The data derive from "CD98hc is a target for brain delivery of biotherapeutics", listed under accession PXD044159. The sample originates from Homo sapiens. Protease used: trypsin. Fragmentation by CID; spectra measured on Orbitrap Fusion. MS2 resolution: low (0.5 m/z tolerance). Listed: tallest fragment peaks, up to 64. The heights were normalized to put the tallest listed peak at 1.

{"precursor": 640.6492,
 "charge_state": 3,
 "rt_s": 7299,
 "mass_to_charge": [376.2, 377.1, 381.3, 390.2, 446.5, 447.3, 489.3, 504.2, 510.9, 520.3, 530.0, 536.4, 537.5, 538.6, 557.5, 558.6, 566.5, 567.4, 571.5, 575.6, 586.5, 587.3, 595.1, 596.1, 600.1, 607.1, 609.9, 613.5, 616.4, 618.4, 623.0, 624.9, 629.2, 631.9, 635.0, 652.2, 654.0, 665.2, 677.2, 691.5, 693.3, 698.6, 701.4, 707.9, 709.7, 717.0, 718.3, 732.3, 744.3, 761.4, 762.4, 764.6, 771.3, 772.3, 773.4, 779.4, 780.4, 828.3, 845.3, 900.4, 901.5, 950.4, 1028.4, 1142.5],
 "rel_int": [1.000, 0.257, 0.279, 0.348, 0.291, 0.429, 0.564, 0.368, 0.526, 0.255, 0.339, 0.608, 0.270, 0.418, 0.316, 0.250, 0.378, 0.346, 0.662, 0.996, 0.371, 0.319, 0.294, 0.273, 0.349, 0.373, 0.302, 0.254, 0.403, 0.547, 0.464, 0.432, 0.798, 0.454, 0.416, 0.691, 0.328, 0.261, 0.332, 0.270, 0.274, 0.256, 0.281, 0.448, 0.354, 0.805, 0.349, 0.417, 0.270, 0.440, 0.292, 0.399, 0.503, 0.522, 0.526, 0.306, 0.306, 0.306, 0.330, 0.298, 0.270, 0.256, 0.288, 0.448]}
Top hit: ELDQWVEQLNEC[Carbamidomethyl]K[TMT6plex] 99%
Elemental formula: C80[13C]4H131N20[15N]O28S
Theoretical neutral mass: 1918.9298 Da
Matched intensity: 27%
Backbone bonds with an ion: 9 of 12
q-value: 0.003
Protein: Serine/threonine-protein phosphatase 2A catalytic subunit beta isoform (PPP2CB, P62714)
Residues: 9-21
Protein's organism: Homo sapiens
Stretches of unproven order: E1-Q4
Assigned peaks: 376.2 is y1 +K[TMT6plex] | 536.4 is y2 +C[Carbamidomethyl] | 665.2 is y3 +E | 779.4 is y4 +N | 510.9 is y6++ +QL | 575.6 is y7++ +E | 624.9 is y8++ +V | 718.3 is y9++ +W | 771.3 is b6 | 900.4 is b7 +E | 1028.4 is b8 +Q | 571.5 is b9++ +L | 693.3 is b11++ +NE | 377.1 is y1 13C | 537.5 is y2 13C